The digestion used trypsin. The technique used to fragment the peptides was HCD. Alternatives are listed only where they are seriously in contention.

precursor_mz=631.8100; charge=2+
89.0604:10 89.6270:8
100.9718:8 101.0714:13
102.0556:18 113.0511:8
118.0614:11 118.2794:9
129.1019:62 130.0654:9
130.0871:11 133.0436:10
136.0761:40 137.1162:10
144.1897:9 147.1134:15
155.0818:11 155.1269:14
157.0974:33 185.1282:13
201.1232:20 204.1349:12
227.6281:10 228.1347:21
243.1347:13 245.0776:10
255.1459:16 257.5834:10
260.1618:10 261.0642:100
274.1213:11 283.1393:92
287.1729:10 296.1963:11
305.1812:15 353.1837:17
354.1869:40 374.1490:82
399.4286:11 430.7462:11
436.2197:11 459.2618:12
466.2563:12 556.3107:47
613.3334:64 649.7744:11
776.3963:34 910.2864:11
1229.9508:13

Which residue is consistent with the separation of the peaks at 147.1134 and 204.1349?
It works out to 57.0215, which fits glycine (G) (residue mass 57.0215).

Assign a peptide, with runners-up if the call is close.
(carb)-GC(cam)LLYGPPGTGK
Certainty: probable

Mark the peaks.
y1-H2O at 129.10, y1-NH3 at 130.09, Imm-C(cam) at 133.04, Imm-Y at 136.08, y1 at 147.11, GP internal at 155.08, y2 at 204.13, b2 at 261.06, C(cam)L internal at 274.12, y3-H2O at 287.17, y3 at 305.18, PPGT internal at 353.18, b3 at 374.15, y5 at 459.26, y6 at 556.31, y7 at 613.33, y8 at 776.40